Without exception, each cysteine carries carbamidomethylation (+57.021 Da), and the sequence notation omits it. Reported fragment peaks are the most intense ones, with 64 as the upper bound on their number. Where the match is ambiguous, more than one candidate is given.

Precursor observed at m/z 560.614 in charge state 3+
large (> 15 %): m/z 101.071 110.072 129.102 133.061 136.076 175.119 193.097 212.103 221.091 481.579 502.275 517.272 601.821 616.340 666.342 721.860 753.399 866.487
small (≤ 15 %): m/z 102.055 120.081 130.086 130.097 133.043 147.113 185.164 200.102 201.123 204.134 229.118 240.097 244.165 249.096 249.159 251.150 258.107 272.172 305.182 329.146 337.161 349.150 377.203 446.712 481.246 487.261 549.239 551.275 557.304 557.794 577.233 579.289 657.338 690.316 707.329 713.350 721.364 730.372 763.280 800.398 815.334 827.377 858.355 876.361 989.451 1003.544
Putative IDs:
1) GYQEAQHLHVGGLDR	secure, 99%
Mods: none; Theoretical neutral mass: 1678.8176 Da; Explained intensity: 70%; Bond coverage: 9 of 14; From protein: CEP295 N-terminal-like protein (CEP295NL, Q96MC4); Location: 117-131; Neutral mass: 1678.820 Da; Order taken from the database: G1-Y2, A5-Q6, G11-D14
Interpreted peaks:
193.10,a2
136.08,imm Y
110.07,imm H
753.40,y7
517.27,y5
175.12,y1
721.86,y13-NH3(2+)
616.34,y6
101.07,imm Q
666.34,y12(2+)
866.49,y8
502.28,y9(2+)
601.82,y11(2+)
221.09,b2
721.36,y13-H2O(2+)
657.34,y12-H2O(2+)
557.79,y10-NH3(2+)
1003.54,y9
377.20,y7(2+)
240.10,int QE-H2O
251.15,int HL
102.06,imm E
730.37,y13(2+)
200.10,int AQ
258.11,int QE
337.16,int AQH
201.12,int LD-CO
349.15,b3
329.15,int QEA
229.12,int LD

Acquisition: Organism(s): Homo sapiens. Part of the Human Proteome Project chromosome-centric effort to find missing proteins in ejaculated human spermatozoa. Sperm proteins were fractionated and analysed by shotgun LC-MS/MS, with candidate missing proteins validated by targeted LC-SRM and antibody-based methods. The sample: material: ejaculated spermatozoa. The digesting enzyme was trypsin. Peptides were fragmented with HCD.